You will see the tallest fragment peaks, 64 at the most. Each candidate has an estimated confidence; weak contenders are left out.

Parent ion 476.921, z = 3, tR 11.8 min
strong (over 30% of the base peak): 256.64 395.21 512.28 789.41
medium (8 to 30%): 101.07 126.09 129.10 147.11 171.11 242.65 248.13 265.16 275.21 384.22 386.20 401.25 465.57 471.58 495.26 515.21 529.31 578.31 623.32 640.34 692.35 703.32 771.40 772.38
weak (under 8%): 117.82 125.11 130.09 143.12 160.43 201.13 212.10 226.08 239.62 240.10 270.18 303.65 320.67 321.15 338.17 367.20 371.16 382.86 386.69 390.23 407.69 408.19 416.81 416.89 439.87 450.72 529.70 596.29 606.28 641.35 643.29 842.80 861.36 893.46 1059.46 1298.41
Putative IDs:
1. (+42.01)-KVNQQPNTSDKK [0.99]
Modified residues: acetylation on the N-terminus; Formula: C59H101N19O22; Explained intensity: 67%; Bond coverage: 10 of 11; Protein: Ubiquitin carboxyl-terminal hydrolase 14 (USP14, P54578); Order not shown by the fragments: T8-S9
Matched peaks: [(101.07, "Q immonium"), (129.10, "y1-H2O"), (130.09, "y1-NH3"), (143.12, "a1"), (147.11, "y1"), (171.11, "b1"), (212.10, "int. PN"), (248.13, "b4-NH3^2"), (256.64, "b4^2"), (270.18, "b2"), (275.21, "y2"), (320.67, "b5^2"), (338.17, "y6-NH3^2"), (367.20, "b3-NH3"), (384.22, "b3"), (386.20, "y7-H2O^2"), (386.69, "y7-NH3^2"), (390.23, "y3"), (395.21, "y7^2"), (450.72, "y8-NH3^2"), (495.26, "b4-NH3"), (512.28, "b4"), (515.21, "int. PNTSD"), (578.31, "y5"), (623.32, "b5-NH3"), (640.34, "b5"), (692.35, "y6"), (771.40, "y7-H2O"), (772.38, "y7-NH3"), (789.41, "y7")]

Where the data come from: The sample was sourced from Homo sapiens. Protein cleavage by trypsin. Dissociation method: HCD.